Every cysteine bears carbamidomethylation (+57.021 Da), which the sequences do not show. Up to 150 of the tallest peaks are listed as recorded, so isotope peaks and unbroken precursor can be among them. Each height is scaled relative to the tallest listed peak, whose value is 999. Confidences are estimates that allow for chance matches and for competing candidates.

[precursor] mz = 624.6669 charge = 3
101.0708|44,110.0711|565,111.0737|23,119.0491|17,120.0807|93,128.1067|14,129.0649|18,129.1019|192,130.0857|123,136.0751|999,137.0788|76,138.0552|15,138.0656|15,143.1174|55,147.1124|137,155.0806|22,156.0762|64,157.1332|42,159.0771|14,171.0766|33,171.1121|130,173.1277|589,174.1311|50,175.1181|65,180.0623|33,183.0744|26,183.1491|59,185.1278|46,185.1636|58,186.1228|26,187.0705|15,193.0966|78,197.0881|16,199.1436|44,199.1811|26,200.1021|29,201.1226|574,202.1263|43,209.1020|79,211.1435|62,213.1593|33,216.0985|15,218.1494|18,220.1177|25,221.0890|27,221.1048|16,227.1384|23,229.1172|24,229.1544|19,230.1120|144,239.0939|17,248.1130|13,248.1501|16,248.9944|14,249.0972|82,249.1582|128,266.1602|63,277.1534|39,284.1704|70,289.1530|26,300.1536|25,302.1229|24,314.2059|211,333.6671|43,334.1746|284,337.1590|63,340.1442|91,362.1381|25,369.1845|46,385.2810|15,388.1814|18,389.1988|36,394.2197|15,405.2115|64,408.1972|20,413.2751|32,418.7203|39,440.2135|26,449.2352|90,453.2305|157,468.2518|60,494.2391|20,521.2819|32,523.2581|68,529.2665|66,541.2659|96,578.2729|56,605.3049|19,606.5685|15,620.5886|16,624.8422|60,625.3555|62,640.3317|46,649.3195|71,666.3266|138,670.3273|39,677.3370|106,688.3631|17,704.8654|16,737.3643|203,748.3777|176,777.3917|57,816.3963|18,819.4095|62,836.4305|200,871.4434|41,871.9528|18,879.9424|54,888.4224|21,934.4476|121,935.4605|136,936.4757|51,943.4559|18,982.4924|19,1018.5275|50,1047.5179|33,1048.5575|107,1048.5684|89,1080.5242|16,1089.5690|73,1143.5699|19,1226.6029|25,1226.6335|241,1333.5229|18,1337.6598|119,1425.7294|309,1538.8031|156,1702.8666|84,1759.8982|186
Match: IGYIAQHALQHVEQHK (confidence 99%)
Formula: C84H130N26O23 | Precursor mass error: -0.7 ppm | Share of listed intensity explained: 56% | Bond coverage: 13 of 15 | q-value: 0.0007
Marked peaks:
ion	m/z
imm(Q)	101.0708
imm(H)	110.0711
imm(H) M+1	111.0737
y1-H2O	129.1019
y1-NH3	130.0857
imm(Y)	136.0751
imm(Y) M+1	137.0788
a2	143.1174
y1	147.1124
int(IA-CO)	157.1332
b2	171.1121
int(IA)	185.1278
int(GY-CO)	193.0966
int(AQ)	200.1021
int(VE-CO)	201.1226
int(VE-CO) M+1	202.1263
int(HA)	209.1020
int(GY)	221.0890
int(VE)	229.1172
int(YI-CO)	249.1582
y2-H2O	266.1602
int(YI)	277.1534
y2	284.1704
b3	334.1746
int(AQH)	337.1590
y6++	389.1988
int(GYIA)	405.2115
int(AQHA)	408.1972
b8-H2O++	418.7203
y7++	453.2305
y4-H2O	523.2581
y4	541.2659
y10-NH3++	605.3049
y5	640.3317
y6	777.3917
b8-H2O	836.4305
y15-NH3++	871.4434
y15-NH3++ M+1	871.9528
y15++	879.9424
y7-NH3	888.4224
y8	1018.5275
y9	1089.5690
y10	1226.6335
y11-NH3	1337.6598
y12	1425.7294
y13	1538.8031

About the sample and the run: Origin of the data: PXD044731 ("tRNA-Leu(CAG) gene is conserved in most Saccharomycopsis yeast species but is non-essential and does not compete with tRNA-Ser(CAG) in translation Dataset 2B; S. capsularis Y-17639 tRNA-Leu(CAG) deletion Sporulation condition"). The sample was obtained from Saccharomycopsis capsularis. Experimental condition: strain: NRRL Y-17639; genotype: tRNA-Leu(CAG) deletion; material: cells; treatment: sporulation condition; medium: YM agar; time: 24 days at 25 °C. Digestion: trypsin. The instrument was Q Exactive. The peak lists were processed by MaxQuant, which moves fragments of known charge to their 1+ m/z.